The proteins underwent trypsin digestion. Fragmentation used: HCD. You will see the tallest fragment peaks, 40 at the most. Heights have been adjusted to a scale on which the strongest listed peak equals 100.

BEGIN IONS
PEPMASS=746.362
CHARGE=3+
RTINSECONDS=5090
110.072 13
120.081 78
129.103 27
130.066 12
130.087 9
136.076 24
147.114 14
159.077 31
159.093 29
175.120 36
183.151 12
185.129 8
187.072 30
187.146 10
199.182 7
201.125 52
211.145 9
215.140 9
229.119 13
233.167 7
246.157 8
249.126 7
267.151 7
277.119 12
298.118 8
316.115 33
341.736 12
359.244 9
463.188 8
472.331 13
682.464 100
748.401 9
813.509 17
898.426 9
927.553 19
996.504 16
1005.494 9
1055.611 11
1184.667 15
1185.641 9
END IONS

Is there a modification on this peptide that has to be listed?
No.

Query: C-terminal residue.
The residue is arginine (R).

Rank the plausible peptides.
DAEFFEWQEQNMPLLLAR
How sure: 0.99

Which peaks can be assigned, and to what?
120.081 → Imm-F
159.077 → a2
159.093 → Imm-W
175.120 → y1
183.151 → internal PL-28
185.129 → internal LA
187.072 → b2
211.145 → internal PL
246.157 → y2
249.126 → internal EF-28
277.119 → internal EF
316.115 → b3
341.736 → y6^2+
359.244 → y3
463.188 → b4
472.331 → y4
682.464 → y6
813.509 → y7
927.553 → y8
1055.611 → y9
1184.667 → y10

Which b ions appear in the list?
b2, b3 and b4.

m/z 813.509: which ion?
The ion y7 accounts for m/z 813.509: the last 7 residues (MPLLLAR), charge 1+.

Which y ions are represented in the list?
y1, y2, y3, y4, y6, y7, y8, y9 and y10.

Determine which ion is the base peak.
The signal at m/z 682.464 corresponds to y6, namely the last 6 residues (PLLLAR), charge 1+.